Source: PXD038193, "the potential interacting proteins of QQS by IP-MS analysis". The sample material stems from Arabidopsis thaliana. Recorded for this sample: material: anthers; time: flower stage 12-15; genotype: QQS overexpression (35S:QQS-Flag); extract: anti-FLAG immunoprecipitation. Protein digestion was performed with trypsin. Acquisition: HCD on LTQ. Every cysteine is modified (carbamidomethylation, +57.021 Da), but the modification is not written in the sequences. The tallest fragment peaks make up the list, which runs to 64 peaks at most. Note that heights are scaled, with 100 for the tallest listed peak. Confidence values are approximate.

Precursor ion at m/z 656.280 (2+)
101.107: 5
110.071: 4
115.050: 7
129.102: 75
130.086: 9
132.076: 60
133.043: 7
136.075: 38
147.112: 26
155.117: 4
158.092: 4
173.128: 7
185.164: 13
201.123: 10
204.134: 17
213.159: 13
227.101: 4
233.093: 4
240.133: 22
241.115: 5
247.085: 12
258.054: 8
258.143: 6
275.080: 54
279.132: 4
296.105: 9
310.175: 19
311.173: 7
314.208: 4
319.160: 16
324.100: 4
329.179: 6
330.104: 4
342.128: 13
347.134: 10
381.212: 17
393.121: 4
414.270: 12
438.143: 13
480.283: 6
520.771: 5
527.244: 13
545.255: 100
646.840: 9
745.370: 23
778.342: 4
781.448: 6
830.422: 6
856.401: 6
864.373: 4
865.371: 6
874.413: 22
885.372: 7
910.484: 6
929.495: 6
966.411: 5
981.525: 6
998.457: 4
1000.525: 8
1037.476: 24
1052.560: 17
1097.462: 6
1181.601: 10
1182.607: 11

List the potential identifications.
NCYESLPEDGK
Reliability: secure, 99%

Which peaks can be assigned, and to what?
147.11 y1 | 204.13 y2 | 319.16 y3 | 545.26 y5 | 745.37 y7 | 874.41 y8 | 1037.48 y9 | 275.08 b2 | 438.14 b3 | 129.10 y1-H2O | 130.09 y1-NH3 | 527.24 y5-H2O | 856.40 y8-H2O | 258.05 b2-NH3 | 247.09 a2 | 173.13 internal SL-CO | 201.12 internal SL | 227.10 internal PE | 296.11 internal CY-CO | 324.10 internal CY | 342.13 internal PED | 101.11 K immonium | 133.04 C(cam) immonium | 136.08 Y immonium

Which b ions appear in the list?
b2 and b3.

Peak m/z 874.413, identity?
m/z 874.413 represents y8, namely the last 8 residues (ESLPEDGK), charge 1+.

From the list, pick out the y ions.
y1, y2, y3, y5, y7, y8 and y9.